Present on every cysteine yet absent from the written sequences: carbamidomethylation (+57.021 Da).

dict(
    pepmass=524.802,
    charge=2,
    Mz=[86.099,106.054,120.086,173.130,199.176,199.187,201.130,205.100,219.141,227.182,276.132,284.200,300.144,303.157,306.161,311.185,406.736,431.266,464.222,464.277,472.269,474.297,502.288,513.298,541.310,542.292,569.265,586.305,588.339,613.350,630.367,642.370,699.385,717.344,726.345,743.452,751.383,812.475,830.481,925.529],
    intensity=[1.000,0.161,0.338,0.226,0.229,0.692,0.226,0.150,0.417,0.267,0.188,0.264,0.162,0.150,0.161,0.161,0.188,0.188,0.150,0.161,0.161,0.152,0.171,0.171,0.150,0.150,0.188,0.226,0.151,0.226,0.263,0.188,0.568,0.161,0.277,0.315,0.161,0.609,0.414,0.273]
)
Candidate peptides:
1) LIGFAQLSIS | almost certain, 99%
Calculated mass: 1047.5964 Da; Cleavages seen: 5 of 9; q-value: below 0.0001; Source protein: Serine/threonine-protein kinase OSR1 (OXSR1, O95747); Residues: 518-527; Species: Homo sapiens
Fragment ions:
y_3 306.161
b_3 284.200
b_4 431.266
b_6 630.367
b_7 743.452
b_8 830.481
b_6-NH3 613.350
b_8-H2O 812.475
L/I immonium 86.099

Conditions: Taxon: Homo sapiens. Sample details: strain: 201B7 induced pluripotent stem cell line (passage 32); material: cell lysate tryptic digest. Protease for the digest: trypsin. MS/MS acquired on TripleTOF 5600.